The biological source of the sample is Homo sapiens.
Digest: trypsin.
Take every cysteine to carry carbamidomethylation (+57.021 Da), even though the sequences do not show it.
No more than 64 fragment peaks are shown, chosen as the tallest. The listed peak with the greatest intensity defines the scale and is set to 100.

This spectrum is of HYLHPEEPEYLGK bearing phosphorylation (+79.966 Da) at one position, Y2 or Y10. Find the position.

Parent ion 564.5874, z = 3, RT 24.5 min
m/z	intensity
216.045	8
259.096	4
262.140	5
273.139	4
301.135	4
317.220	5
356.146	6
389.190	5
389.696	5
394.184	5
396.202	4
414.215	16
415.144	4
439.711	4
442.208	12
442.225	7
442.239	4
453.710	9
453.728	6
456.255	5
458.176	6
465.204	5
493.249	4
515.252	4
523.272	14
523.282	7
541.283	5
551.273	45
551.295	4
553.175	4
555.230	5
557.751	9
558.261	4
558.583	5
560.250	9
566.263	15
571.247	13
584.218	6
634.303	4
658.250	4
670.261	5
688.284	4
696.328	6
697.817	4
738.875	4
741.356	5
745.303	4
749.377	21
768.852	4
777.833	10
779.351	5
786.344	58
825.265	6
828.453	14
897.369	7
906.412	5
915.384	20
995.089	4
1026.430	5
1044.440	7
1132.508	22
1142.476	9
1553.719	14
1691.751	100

The observation of b4 at 551.273, y6 at 786.344 and b9 at 1132.508 is consistent with Y10 and inconsistent with Y2. The modification is assigned to Y10: HYLHPEEPEY[+79.9663]LGK.

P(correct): 99%
Explained peaks:
216.05  imm Y(ph)
273.14  a2
301.14  b2
317.22  y3
356.15  int PEE
389.19  b6++
396.20  b3-H2O
414.22  b3
453.71  b7++
523.28  a4
551.27  b4
557.75  b9-H2O++
558.58  precursor-H2O+++
560.25  y4
571.25  y9++
688.28  b10++
696.33  y11++
768.85  y12-H2O++
786.34  y6
897.37  y7-H2O
906.41  b7
915.38  y7
1026.43  y8-H2O
1044.44  y8
1132.51  b9
1691.75  precursor